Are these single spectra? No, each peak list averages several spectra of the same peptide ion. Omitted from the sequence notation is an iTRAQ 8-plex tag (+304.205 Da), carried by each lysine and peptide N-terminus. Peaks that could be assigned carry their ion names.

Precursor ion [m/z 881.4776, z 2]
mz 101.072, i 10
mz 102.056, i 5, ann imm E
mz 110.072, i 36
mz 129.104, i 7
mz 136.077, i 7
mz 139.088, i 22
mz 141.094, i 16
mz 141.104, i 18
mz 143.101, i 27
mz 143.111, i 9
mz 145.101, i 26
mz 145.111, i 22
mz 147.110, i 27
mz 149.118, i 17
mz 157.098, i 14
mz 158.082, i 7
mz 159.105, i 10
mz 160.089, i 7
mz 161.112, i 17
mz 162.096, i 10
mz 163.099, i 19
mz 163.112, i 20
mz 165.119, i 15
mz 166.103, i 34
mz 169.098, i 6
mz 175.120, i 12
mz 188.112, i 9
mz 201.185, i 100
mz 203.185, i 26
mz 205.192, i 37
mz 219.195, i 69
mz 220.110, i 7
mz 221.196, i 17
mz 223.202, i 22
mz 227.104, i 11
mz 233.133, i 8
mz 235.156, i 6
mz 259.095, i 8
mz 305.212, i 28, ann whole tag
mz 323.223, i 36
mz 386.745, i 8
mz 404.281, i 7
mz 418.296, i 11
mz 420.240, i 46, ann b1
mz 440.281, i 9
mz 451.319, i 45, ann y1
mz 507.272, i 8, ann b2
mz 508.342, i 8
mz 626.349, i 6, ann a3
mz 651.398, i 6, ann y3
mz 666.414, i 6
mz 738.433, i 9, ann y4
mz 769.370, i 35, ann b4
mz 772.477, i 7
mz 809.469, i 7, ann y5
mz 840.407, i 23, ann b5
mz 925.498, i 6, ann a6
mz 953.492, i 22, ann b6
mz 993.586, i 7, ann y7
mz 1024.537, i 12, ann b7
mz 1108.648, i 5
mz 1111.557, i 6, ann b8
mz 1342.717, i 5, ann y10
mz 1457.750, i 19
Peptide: DSFDALASAEK
Certainty: 0.99
Molecular formula: C63[13C]14H124N18[15N]2O26
Explained intensity: 25%
Stretches of unproven order: F3-D4, A9-E10

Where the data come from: Sample from Escherichia coli. Acquired with HCD fragmentation.